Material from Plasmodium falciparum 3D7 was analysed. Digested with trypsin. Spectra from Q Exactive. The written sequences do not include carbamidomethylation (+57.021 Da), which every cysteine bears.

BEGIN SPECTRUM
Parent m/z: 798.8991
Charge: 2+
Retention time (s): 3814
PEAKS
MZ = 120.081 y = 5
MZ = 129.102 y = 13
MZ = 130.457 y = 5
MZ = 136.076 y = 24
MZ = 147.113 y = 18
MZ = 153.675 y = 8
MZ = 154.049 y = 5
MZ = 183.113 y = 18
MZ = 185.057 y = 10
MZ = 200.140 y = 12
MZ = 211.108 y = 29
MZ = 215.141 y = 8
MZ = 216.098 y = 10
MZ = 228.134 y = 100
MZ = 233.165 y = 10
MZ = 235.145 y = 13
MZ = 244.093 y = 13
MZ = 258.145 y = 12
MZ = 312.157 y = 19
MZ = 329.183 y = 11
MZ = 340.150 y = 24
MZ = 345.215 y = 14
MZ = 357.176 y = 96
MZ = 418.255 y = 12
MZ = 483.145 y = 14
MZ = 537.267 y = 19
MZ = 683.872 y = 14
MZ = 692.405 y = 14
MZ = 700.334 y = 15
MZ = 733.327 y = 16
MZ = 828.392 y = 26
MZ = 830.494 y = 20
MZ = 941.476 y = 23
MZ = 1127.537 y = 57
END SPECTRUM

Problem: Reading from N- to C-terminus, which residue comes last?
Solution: K = lysine.

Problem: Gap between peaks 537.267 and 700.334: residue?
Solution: Peak-to-peak difference 163.067; matches tyrosine (Y), residue mass 163.063.

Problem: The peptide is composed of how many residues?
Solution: 13 residues long.

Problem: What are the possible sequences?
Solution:
1) LNEIDAIQYNFEK, firm, 99%

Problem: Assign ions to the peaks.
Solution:
120.081  F immonium
129.102  y1-H2O
136.076  Y immonium
147.113  y1
200.140  a2
211.108  b2-NH3
216.098  NE-CO internal
228.134  b2
244.093  NE internal
258.145  y2-H2O
329.183  a3
340.150  b3-NH3
357.176  b3
537.267  y4
700.334  y5
828.392  y6
941.476  y7
1127.537  y9

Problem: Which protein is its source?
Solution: Reticulocyte-binding protein homolog 2a (RH2a, Q8IDX6), residues 2066 to 2078 (other genes whose proteins hold it: 1).